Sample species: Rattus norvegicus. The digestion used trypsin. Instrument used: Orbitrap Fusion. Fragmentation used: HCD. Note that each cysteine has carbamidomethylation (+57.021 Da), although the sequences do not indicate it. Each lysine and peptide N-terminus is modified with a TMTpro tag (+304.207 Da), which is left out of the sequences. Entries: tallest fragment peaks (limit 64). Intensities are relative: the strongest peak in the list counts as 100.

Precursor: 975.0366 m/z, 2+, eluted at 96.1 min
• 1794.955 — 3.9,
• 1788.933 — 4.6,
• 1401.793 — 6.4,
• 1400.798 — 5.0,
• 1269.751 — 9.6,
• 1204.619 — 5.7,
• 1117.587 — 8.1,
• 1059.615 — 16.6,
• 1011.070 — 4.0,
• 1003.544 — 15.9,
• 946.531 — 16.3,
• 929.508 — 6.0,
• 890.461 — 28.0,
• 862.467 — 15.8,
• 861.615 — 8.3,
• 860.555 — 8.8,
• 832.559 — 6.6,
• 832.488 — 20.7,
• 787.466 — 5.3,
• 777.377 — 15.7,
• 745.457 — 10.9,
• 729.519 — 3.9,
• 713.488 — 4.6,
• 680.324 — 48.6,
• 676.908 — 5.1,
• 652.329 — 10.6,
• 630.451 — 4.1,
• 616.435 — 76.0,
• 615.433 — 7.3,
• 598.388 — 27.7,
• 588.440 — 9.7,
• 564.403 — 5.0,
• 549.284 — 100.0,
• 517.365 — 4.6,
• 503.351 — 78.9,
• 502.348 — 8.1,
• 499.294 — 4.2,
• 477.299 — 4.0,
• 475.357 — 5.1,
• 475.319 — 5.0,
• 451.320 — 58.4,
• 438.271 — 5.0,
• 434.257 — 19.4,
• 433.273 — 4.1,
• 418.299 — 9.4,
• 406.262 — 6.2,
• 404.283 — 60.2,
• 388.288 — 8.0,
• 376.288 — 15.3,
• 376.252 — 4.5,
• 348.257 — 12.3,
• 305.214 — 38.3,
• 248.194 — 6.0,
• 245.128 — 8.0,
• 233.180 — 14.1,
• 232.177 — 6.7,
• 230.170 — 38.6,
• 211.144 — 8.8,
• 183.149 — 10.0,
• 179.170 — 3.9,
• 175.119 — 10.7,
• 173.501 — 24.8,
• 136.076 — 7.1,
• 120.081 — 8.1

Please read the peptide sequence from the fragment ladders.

The precursor has m/z 975.0366 and charge 2+, which gives a neutral mass of 1948.059 Da.

Series: y; read from: C-terminus; start: water plus a proton (19.018):
y1 451.320: +432.302 = K(+304.21)
y2 598.388: +147.068 = F
y3 745.457: +147.069 = F
y4 832.488: +87.031 = S
y5 946.531: +114.043 = N
y6 1059.615: +113.084 = L/I
y8 1269.751: +210.136 = possibly L/I + P
y9 1400.798: +131.047 = M
Last y ion to whole peptide (MH+): 548.27 = possibly D + E, after taking off the terminal +304.21

The b ladder begins at 1.007 (a proton) and is read from the N-terminus:
b1 434.257: +433.250 = E with the terminal +304.21
b2 549.284: +115.027 = D
b3 680.324: +131.040 = M
b4 777.377: +97.053 = P
b5 890.461: +113.084 = L/I
b6 1003.544: +113.083 = L/I
b7 1117.587: +114.043 = N
b8 1204.619: +87.032 = S
Gap from the last b ion to MH+ - H2O: 726.44 = residues left unassigned

Match: EDMPIINSFFK, calculated mass 1948.063 Da. Caveat: nothing in these steps tells L from I.

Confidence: confident, 99%
Matched peaks:
ion	m/z
y1	451.320
y2	598.388
y3	745.457
y4	832.488
y5	946.531
y6	1059.615
y8	1269.751
y9	1400.798
b1	434.257
b2	549.284
b3	680.324
b4	777.377
b5	890.461
b6	1003.544
b7	1117.587
b8	1204.619
y5-NH3	929.508
a1	406.262
a3	652.329
a5	862.467
internal-PI-CO	183.149
internal-PI	211.144
internal-PIIN	438.271
immonium F	120.081
cleaved tag	305.214
y9 isotope	1401.793